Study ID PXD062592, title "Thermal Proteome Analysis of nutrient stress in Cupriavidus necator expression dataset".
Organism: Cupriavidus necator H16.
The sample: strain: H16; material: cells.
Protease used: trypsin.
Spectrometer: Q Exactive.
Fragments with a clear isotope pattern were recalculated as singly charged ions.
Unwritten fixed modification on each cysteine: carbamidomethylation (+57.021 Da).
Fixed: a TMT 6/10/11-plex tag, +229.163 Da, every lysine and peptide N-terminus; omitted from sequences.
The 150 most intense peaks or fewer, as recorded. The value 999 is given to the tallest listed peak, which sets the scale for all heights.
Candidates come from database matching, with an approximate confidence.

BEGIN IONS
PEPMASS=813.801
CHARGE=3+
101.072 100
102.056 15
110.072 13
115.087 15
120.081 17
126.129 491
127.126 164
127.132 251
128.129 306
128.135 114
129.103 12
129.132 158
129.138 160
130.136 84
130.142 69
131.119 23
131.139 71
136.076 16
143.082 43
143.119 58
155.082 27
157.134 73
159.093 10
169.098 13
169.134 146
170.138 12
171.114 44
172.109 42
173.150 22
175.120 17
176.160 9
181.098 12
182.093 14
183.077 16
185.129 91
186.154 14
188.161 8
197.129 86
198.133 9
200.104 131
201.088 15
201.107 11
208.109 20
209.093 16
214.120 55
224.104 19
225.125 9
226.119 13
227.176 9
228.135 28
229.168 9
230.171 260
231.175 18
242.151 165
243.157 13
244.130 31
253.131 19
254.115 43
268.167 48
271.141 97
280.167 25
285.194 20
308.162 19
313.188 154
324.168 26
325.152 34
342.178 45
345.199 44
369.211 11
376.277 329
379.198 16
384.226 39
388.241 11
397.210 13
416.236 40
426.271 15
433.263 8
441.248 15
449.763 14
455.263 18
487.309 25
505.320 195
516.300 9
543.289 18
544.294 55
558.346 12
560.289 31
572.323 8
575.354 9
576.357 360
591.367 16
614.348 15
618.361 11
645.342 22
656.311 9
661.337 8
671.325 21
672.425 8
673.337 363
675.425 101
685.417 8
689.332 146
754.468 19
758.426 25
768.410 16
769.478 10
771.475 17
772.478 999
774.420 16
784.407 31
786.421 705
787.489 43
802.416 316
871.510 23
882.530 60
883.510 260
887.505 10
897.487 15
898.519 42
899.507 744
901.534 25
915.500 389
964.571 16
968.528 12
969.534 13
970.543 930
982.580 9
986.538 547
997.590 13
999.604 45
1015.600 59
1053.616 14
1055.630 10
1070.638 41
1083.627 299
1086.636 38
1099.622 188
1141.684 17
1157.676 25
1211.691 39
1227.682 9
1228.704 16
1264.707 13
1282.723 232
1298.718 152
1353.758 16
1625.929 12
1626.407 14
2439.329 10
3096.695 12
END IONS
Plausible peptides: no reliable match
Measured neutral mass: 2438.381 Da